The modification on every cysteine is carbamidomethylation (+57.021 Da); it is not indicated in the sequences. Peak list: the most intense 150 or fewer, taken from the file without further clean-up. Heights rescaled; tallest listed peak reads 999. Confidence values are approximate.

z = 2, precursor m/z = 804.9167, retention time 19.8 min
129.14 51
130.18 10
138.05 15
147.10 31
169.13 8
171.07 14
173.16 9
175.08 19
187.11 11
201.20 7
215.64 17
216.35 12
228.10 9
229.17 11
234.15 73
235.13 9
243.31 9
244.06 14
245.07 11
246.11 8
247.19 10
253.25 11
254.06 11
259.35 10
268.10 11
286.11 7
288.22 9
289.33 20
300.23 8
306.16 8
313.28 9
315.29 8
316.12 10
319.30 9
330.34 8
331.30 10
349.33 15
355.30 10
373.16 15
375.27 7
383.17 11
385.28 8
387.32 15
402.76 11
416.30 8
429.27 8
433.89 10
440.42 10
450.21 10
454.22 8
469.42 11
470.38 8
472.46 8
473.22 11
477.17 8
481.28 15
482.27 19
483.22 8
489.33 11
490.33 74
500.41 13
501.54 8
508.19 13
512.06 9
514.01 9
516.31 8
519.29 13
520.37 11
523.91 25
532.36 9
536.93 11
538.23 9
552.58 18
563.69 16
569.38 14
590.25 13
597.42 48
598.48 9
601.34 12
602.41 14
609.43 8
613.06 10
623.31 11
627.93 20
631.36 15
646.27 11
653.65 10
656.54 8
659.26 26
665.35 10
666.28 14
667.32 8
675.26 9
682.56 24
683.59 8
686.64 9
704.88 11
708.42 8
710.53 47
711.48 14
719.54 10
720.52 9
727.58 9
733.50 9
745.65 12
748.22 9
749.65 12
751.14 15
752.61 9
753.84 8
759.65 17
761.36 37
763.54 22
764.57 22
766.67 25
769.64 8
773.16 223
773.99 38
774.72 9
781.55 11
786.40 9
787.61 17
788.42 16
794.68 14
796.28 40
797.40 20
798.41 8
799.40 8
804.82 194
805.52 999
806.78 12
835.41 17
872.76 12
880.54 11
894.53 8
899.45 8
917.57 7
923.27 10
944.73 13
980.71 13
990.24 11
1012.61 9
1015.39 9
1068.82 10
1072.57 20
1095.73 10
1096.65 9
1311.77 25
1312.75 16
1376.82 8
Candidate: LRDIVISM[Oxidation]GASTDSK [99%]
Mass error: -0.0 ppm; Bonds covered: 8 of 14; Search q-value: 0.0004; Protein match: Purine nucleoside phosphorylase DeoD-type (deoD, P57606); Residues: 101-115; Measured neutral mass: 1607.819 Da
Explained peaks:
| m/z | ion |
|---|---|
| 129.14 | y1-H2O |
| 147.10 | y1 |
| 234.15 | y2 |
| 253.25 | b2-NH3 |
| 385.28 | b3 |
| 450.21 | y4 |
| 481.28 | b4-NH3 |
| 569.38 | a5 |
| 590.25 | y6-H2O |
| 597.42 | b5 |
| 598.48 | b5 M+1 |
| 665.35 | y7 |
| 682.56 | a6 |
| 710.53 | b6 |
| 711.48 | b6 M+1 |
| 899.45 | y9 |
| 1072.57 | b10 |

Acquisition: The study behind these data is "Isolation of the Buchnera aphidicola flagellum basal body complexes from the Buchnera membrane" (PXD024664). Sample origin: Buchnera aphidicola str. APS (Acyrthosiphon pisum). Sample conditions: strain: APS (symbiont of Acyrthosiphon pisum); material: Buchnera cells isolated from pea aphids; host: Acyrthosiphon pisum line LSR1, 4th instar. Peptides were produced with trypsin as the protease. These spectra were measured on Orbitrap Fusion. Fragments were measured at unit resolution, so match them within 0.5 m/z.